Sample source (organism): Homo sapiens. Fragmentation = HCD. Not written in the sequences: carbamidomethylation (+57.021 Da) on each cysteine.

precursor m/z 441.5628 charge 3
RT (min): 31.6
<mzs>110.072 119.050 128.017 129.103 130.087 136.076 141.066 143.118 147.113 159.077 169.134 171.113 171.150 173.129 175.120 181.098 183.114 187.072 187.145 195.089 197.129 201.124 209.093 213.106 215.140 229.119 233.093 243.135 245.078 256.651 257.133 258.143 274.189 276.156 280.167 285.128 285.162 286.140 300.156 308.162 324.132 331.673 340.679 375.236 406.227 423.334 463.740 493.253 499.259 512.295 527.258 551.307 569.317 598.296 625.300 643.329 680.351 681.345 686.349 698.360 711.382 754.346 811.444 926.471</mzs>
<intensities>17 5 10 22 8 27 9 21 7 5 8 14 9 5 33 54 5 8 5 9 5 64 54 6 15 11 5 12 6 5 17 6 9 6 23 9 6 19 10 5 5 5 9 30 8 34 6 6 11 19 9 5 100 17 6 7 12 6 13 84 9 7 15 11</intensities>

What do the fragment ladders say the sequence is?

The precursor, m/z 441.5628 with charge state 3+, has neutral mass 1321.667 Da.

y-ion ladder, read starting at the C-terminus, from H2O plus a proton (19.018):
y1 175.120: +156.102 = R
y2 274.189: +99.069 = V
y3 375.236: +101.047 = T
y4 512.295: +137.059 = H
y5 569.317: +57.022 = G
y6 698.360: +129.043 = E
y7 811.444: +113.084 = L/I
y8 926.471: +115.027 = D
Last y ion to MH+: 396.20 = residues left unassigned

Combined: <396.20>DLEGHTVR. These steps give only the mass of each gap. Mass does not tell L from I, so L stands for either.

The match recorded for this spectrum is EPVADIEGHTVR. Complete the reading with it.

Gap 396.20 -> EPVA (396.201)
The whole peptide comes to 1321.663 Da, against 1321.667 measured.

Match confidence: 0.99
Peak assignments: 110.072 [immonium H], 143.118 [int(VA-CO)], 159.077 [int(AD-CO)], 169.134 [int(PV-CO)], 171.113 [int(VA)], 173.129 [int(TV-CO)], 175.120 [y(1)], 183.114 [int(TV-H2O)], 187.072 [int(AD)], 195.089 [int(GH)], 197.129 [int(PV)], 201.124 [int(TV)], 209.093 [b(2)-H2O], 215.140 [int(IE-CO)], 229.119 [int(DI)], 243.135 [int(IE)], 256.651 [y(4)^2+], 274.189 [y(2)], 276.156 [y(5)-H2O^2+], 285.162 [y(5)^2+], 286.140 [int(VAD)], 300.156 [int(ADI)], 308.162 [b(3)-H2O], 324.132 [int(EGH)], 340.679 [y(6)-H2O^2+], 375.236 [y(3)], 406.227 [y(7)^2+], 463.740 [y(8)^2+], 499.259 [y(9)^2+], 512.295 [y(4)], 551.307 [y(5)-H2O], 569.317 [y(5)], 680.351 [y(6)-H2O], 698.360 [y(6)], 811.444 [y(7)], 926.471 [y(8)]